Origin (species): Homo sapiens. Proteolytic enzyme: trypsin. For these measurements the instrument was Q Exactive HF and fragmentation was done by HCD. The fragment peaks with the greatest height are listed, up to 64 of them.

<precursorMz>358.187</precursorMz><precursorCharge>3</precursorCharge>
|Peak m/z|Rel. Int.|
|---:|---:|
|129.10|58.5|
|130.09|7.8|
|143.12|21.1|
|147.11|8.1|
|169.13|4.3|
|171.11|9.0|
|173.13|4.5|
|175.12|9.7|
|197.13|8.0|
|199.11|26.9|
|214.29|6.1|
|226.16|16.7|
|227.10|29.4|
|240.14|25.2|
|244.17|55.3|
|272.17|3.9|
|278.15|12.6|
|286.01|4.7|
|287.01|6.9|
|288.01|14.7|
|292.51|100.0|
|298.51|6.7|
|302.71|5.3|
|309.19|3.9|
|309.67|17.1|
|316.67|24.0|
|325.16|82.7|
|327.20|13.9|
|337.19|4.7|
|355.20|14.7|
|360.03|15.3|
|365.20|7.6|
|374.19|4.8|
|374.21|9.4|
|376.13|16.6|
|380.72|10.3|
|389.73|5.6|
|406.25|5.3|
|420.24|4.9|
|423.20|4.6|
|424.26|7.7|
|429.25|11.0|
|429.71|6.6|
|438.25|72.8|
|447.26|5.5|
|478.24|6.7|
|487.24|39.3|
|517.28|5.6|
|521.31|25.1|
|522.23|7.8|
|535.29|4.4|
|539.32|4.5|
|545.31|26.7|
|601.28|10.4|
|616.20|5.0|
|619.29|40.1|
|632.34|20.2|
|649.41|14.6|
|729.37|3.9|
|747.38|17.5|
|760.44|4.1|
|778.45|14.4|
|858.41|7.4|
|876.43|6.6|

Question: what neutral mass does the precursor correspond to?
Neutral mass = 3 × (m/z − 1.00728) = 1071.539 Da.

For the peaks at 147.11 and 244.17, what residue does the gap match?
The gap comes to 97.06. The residue that fits is proline (P), residue mass 97.05.

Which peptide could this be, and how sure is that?
* VPEKPPT(ph)PK, 99%

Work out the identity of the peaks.
y8³⁺ 325.16
y8-H3PO4²⁺ 438.25
y1-H2O 129.10
y2 244.17
y5 619.29
y8²⁺ 487.24
y5-H3PO4 521.31
y6 747.38
y2-H2O 226.16
int PPT(ph) 376.13
int PEK 355.20
y6-H3PO4 649.41
y7-H3PO4 778.45
y3-H3PO4 327.20
y5-H2O 601.28
y1 147.11
b2 197.13
y4 522.23
y1-NH3 130.09
y4-H3PO4 424.26
y7-H2O 858.41
y8-H2O²⁺ 478.24
y7-H2O²⁺ 429.71
y7 876.43
y7-H3PO4²⁺ 389.73
y6²⁺ 374.19
int PEK-H2O 337.19
a2 169.13
y6-H2O 729.37